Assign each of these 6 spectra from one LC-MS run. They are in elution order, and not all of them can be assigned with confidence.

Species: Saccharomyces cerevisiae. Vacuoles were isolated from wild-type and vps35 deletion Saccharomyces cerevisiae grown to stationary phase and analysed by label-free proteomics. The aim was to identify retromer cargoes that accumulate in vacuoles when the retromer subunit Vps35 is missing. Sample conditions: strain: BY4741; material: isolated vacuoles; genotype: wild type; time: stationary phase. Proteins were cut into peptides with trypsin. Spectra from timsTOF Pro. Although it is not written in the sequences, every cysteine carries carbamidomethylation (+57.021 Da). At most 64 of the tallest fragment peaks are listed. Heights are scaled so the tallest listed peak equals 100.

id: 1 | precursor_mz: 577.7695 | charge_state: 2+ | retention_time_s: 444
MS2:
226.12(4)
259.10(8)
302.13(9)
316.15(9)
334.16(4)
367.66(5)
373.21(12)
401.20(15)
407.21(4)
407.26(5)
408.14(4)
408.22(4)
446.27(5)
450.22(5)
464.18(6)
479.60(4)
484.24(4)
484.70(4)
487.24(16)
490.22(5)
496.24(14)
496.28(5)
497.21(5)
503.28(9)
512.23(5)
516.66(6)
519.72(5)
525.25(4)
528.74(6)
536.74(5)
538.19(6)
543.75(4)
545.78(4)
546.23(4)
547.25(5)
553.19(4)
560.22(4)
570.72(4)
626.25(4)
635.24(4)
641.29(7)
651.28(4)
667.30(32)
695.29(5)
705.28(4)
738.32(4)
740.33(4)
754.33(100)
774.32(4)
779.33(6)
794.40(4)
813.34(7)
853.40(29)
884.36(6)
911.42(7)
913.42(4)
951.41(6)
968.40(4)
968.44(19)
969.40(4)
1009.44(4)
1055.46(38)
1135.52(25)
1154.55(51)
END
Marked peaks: nothing assigned
Peptide: unassigned
Observed mass: 1153.524 Da

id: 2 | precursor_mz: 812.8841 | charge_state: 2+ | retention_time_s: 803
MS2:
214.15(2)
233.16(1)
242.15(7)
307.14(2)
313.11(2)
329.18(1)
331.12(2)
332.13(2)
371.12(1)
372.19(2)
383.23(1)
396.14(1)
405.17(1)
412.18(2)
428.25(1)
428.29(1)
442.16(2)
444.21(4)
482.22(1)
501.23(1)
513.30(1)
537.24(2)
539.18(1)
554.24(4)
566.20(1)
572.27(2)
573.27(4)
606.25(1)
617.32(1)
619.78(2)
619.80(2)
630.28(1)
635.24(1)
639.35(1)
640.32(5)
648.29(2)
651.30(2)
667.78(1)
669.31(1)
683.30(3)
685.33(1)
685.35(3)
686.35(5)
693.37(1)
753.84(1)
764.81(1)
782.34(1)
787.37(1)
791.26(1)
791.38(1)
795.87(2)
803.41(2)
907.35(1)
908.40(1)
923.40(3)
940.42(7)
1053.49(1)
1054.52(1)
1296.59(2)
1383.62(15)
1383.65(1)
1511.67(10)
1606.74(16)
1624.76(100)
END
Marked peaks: nothing assigned
Peptide: not identified
Observed mass: 1623.754 Da

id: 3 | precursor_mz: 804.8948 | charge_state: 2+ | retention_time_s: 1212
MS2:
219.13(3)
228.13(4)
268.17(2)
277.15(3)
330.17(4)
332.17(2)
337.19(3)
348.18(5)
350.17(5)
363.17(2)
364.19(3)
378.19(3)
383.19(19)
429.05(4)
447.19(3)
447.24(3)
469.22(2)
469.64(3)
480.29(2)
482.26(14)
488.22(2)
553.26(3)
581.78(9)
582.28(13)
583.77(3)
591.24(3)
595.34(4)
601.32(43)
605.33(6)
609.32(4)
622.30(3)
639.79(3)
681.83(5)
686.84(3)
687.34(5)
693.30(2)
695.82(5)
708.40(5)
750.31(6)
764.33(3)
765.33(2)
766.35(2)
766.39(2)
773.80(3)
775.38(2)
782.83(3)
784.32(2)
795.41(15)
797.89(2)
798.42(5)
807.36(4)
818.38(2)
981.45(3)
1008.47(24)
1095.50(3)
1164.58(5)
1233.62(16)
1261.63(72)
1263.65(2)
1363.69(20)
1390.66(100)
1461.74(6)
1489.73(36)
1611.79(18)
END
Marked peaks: nothing assigned
Peptide: no confident match
Observed mass: 1607.775 Da

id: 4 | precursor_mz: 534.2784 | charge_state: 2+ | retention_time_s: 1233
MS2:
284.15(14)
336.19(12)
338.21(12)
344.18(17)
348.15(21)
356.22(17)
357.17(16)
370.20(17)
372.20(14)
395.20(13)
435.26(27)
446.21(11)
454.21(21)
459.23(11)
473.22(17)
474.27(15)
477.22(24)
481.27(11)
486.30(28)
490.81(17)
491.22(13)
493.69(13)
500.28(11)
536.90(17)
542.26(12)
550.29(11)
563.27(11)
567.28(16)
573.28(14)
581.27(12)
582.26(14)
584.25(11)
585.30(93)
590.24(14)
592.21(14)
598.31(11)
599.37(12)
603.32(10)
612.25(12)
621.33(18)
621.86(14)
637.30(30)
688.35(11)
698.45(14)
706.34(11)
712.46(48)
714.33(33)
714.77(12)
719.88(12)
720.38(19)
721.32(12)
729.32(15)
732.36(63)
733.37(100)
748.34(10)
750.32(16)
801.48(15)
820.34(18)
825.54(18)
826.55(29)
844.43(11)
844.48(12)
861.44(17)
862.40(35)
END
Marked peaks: nothing assigned
Peptide: no reliable match
Observed mass: 1066.542 Da

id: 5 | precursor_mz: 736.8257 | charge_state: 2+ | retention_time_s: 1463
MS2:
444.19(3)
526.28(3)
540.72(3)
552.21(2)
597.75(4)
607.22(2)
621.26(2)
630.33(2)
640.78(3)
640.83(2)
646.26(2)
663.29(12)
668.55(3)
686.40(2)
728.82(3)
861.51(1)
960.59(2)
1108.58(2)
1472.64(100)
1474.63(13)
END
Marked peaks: nothing assigned
Peptide: none found
Observed mass: 1471.637 Da

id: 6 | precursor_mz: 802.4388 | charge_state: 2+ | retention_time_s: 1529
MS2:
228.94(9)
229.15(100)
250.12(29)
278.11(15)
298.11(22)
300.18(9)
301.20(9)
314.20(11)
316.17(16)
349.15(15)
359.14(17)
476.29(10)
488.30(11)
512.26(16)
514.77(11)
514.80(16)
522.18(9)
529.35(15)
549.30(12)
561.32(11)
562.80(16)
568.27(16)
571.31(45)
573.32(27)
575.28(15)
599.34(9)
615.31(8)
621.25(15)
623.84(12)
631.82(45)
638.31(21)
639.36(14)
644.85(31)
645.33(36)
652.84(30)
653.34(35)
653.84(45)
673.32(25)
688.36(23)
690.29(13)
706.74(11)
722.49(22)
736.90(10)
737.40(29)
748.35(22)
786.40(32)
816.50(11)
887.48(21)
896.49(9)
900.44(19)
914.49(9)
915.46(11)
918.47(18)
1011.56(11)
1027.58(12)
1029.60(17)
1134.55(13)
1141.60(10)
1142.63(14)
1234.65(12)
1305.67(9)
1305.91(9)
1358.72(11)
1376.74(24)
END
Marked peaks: nothing assigned
Peptide: no confident match
Observed mass: 1602.863 Da